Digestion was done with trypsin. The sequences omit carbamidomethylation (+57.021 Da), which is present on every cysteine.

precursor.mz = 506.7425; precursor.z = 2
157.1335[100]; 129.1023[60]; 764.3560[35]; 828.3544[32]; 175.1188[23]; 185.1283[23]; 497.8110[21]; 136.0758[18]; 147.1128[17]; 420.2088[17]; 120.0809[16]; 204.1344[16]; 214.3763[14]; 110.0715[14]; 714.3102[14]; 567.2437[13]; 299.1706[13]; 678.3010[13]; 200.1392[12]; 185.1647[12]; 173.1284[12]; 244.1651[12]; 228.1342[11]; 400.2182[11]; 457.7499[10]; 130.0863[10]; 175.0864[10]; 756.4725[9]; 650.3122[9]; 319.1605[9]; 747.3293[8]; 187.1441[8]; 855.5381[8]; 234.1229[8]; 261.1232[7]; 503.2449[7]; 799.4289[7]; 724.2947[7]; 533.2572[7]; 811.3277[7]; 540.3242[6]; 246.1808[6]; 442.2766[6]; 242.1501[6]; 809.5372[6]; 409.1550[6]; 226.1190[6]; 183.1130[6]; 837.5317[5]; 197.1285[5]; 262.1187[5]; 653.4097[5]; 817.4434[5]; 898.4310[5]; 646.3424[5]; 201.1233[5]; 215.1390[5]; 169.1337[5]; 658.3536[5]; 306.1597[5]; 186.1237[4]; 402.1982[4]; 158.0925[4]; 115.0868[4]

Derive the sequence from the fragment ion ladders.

Precursor m/z 506.7425 at 2+ works out to 1011.470 Da neutral mass.

We read the y series from the C-terminus, starting from water plus a proton (19.018):
y1 147.1128: +128.0950 = K
y2 204.1344: +57.0216 = G
y3 319.1605: +115.0261 = maybe D
y4 420.2088: +101.0483 = T
y5 567.2437: +147.0349 = M(+15.99)
y6 714.3102: +147.0665 = F
y7 828.3544: +114.0442 = N
How far from the last y ion to MH+? 184.12 = a gap that fits A + L/I (order open)

b series (read from the N-terminus; start 1.007, a proton):
b2 185.1283: +184.1210 = a gap that fits A + L/I (order open)
b3 299.1706: +114.0423 = N

These steps get as far as {184.1210}NFM[+15.9949]T{115.0261}GK, leaving the gaps open.

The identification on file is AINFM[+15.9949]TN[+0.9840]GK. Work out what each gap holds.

- AI: calculated 184.121, observed 184.1210
- N[+0.9840]: calculated 115.027, observed 115.0261
The peptide's calculated mass is 1011.470 Da.

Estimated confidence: 0.99
Marked peaks: a(2) at 157.1335, y(1)-H2O at 129.1023, y(7)-CH4SO at 764.3560, y(7) at 828.3544, b(2) at 185.1283, y(1) at 147.1128, y(4) at 420.2088, F immonium at 120.0809, y(2) at 204.1344, y(6) at 714.3102, y(5) at 567.2437, b(3) at 299.1706, y(1)-NH3 at 130.0863, y(6)-CH4SO at 650.3122, y(3) at 319.1605, y(5)-CH4SO at 503.2449, y(7)-NH3 at 811.3277, int. NFM[+15.9949] at 409.1550, y(2)-H2O at 186.1237, y(4)-H2O at 402.1982